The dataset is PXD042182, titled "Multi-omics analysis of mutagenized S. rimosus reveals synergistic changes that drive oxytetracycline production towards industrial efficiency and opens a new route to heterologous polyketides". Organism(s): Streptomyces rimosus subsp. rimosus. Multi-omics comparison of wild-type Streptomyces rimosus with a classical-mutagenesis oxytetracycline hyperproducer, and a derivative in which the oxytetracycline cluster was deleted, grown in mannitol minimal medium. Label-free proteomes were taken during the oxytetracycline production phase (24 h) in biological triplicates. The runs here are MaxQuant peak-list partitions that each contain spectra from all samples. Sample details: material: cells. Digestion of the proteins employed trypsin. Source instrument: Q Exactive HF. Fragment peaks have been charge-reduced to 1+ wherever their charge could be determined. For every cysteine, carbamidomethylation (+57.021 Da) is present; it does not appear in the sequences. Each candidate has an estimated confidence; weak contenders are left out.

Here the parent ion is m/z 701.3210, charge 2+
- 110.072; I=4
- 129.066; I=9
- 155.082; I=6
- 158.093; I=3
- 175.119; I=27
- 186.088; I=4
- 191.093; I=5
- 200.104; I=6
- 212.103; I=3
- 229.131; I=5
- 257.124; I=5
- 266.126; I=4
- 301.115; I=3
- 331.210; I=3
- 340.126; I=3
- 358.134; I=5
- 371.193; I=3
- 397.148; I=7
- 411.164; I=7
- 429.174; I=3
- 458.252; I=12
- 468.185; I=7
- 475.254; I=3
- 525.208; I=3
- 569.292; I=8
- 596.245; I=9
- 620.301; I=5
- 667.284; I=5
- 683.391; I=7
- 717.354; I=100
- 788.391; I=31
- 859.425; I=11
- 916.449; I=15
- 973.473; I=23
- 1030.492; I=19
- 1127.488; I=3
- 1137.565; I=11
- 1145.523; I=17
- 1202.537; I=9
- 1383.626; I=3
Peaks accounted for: 175.119 y1 +R, 620.301 y6, 717.354 y7 +P, 788.391 y8 +A, 859.425 y9 +A, 916.449 y10 +G, 973.473 y11 +G, 1030.492 y12 +G, 1145.523 y13 +N(deam), 1202.537 y14 +G, 129.066 b2 +AG, 200.104 b3 +A, 257.124 b4 +G, 429.174 b6 +N(deam)G, 158.093 y1-NH3, 411.164 b6-H2O, 468.185 b7-H2O, 525.208 b8-H2O, 596.245 b9-H2O, 667.284 b10-H2O, 229.131 a4, 155.082 internal PG, 186.088 internal GAG, 301.115 internal GAGN(deam)
Best hit: AGAGN(deam)GGGAAPGTTADR - firm, 99%
Modified residues: deamidation on N5 | Formula: C54H88N20O24 | Error: -0.4 ppm | Intensity explained: 80% | Backbone bonds with an ion: 11 of 16 | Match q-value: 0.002 | Protein's organism: Streptomyces rimosus